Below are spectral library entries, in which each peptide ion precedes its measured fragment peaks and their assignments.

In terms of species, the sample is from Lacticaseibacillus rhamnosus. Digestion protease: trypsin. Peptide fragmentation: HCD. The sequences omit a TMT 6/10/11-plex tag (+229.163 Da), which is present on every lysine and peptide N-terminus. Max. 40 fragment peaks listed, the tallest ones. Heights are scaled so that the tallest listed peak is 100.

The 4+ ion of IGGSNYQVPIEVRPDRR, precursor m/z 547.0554
110.071 15
136.076 100 Imm-Y
156.077 27
175.119 41 y1
191.918 14
228.895 18
230.170 19 whole tag
235.119 28
250.663 15
250.704 12
253.130 27
331.220 12 y2
343.254 12 b1
457.297 21 b3
465.286 24
465.787 32
487.253 18
491.285 21
491.403 11
539.313 26
544.329 26 b4
560.323 60 y9-H2O^2
569.328 74 y9^2
571.336 55
609.855 15 y10-H2O^2
618.862 18 y10^2
619.362 18 y10^2 iso1
658.373 96 b5
673.887 13 y11-H2O^2
678.896 16
679.398 43
693.397 41
761.353 12
767.609 13
767.704 18
807.437 21
821.436 23 b6
949.492 16 b7
1325.706 11
1353.499 11
Probability correct: 0.99

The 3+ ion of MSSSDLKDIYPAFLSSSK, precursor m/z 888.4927
176.160 7
228.890 10
230.170 43 whole tag
361.211 14 b1
376.275 8 y1
463.308 12 y2
491.326 7
550.341 17 y3
604.341 7 b7^2
637.371 39 y4
661.856 100 b8^2
718.398 53 b9^2
737.334 31 b5
750.457 19 y5
761.484 7
767.687 12
785.933 23
799.929 77 b10^2
882.488 8 p-H2O^3
882.822 17 p-NH3^3
883.973 13 b12^2
897.528 13 y6
957.506 12 b13^2
958.010 16 b13^2 iso1
964.069 15 y13^2
964.572 24 y13^2 iso1
1014.049 9 b14^2
1065.615 65 y8
1152.132 7 y17^2
1152.635 11 y17^2 iso1
1217.649 7
1218.148 14
1228.680 17 y9
1244.660 9
1253.171 17
1253.670 67
1322.706 7 b8
1323.703 8 b8 iso1
1325.278 7
1341.772 10 y10
Probability correct: 0.99

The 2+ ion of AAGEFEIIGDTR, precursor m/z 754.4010
122.839 10
122.854 6
151.653 6
175.119 10 y1
190.328 6
191.936 12
191.965 6
228.890 17
230.170 27 whole tag
250.619 5
250.690 13
259.140 6 y2-NH3
276.167 100 y2
289.161 6
301.206 11 b1
344.249 6 a2
372.244 8 b2
487.210 6
487.254 7
491.356 17
558.306 11 b4
674.379 8 y6
745.893 10 p-NH3^2
761.305 12
767.742 20
834.422 30 b6
947.504 21 b7
1060.579 5 b8
1061.580 6 b8 iso1
1137.562 7
1207.591 7 y11
1232.642 23 b10
1325.605 9
1332.649 5
1333.657 7
1349.669 10
1350.673 35
1352.689 7
1353.449 5
1419.192 5
Probability correct: 0.99

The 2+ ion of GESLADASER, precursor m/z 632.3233
122.821 9
122.844 10
151.660 11
175.119 54 y1
188.159 12
191.924 12
191.944 11
228.888 19
230.170 51 whole tag
374.167 11 y3-NH3
376.273 14
393.198 16
416.234 11 b2
462.231 100 y4
487.285 14
491.338 16
491.422 10
503.264 14 b3
599.852 20
616.348 14 b4
623.857 17
687.383 17 b5
761.372 15 y7
767.680 26
767.850 10
802.416 86 b6
803.409 21
848.408 12 y8
873.443 13 b7
935.531 9
960.474 14 b8
1034.466 12
1036.580 11
1089.503 12
1105.507 30
1106.493 66
1107.482 19
1107.599 61
1108.617 70
1109.595 11
Probability correct: 0.99

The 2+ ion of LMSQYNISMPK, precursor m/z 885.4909
191.911 7
228.890 17
230.170 52 whole tag
250.651 9
299.171 7
315.259 14 a1
343.255 32 b1
376.276 10 y1
473.289 7
473.329 100 y2
474.295 24 b2
487.311 8
491.290 11
561.323 8 b3
562.361 7
604.367 14 y3
661.391 6 a4
689.385 21 b4
691.400 23 y4
761.427 10
767.584 17
767.682 6
804.487 9 y5
852.455 14 b5
853.472 7
876.481 8 p-H2O^2
876.978 18 p-NH3^2
918.530 14 y6
966.492 24 b6
1079.567 16 b7
1081.587 6 y7
1166.608 21 b8
1279.639 8 b9-H2O
1296.677 11 y9
1297.656 19 b9
1325.301 10
1427.722 9 y10
1595.812 6
1611.845 16
1612.841 37
Probability correct: 0.99

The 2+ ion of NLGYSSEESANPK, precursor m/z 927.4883
122.846 12
150.157 9
151.659 18
190.368 13
191.921 12
191.948 15
228.889 35
230.170 49 whole tag
248.652 12
250.698 22
250.715 14
344.213 28 b1
376.275 12 y1
429.301 9 a2
457.297 28 b2
473.328 100 y2
487.338 21
491.367 31
502.332 9
514.322 13 b3
587.372 16 y3
677.384 9 b4
745.440 14 y5
761.503 15
767.779 44
874.490 10 y6
918.479 21 p-H2O^2
918.974 32 p-NH3^2
980.492 15 b7
1109.523 16 b8
1161.093 16
1325.285 15
1353.640 10 a11
1381.647 31 b11
1397.669 10 y11
1624.788 11
1672.025 9
1679.867 10
1695.836 11
1696.840 51
Probability correct: 0.99